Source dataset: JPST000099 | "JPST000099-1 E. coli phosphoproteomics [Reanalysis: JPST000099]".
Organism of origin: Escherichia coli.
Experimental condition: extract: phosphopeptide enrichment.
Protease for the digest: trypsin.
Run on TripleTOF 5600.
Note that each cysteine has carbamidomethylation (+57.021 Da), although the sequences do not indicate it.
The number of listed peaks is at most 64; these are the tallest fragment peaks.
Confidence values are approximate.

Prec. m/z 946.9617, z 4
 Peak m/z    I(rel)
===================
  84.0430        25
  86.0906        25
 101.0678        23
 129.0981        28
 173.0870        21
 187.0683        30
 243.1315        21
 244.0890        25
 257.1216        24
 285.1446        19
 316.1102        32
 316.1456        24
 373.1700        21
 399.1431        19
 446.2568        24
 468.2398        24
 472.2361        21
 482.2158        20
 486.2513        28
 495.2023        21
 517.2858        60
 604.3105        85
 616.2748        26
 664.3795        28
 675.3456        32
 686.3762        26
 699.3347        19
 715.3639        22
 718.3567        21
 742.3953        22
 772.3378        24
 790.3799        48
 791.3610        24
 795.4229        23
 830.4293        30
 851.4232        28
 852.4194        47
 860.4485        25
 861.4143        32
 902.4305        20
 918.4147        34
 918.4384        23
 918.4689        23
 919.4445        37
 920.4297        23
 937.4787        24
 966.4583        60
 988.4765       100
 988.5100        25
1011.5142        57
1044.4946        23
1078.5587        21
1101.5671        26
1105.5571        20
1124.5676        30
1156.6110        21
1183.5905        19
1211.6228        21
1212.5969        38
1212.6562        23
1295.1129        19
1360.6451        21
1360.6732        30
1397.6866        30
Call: GRVEEFAAQLGSDIVLQCDVAEDASIDTMFAELGK (prob. 0.60)
Measured neutral mass: 3783.818 Da
Annotated peaks: 84.0430 [immonium E-H2O], 446.2568 [y4], 664.3795 [y6], 699.3347 [y13++], 718.3567 [b6], 790.3799 [y15-H2O++], 988.4765 [b9], 1101.5671 [b10], 1124.5676 [y10], 1360.6451 [b13], 1397.6866 [y13]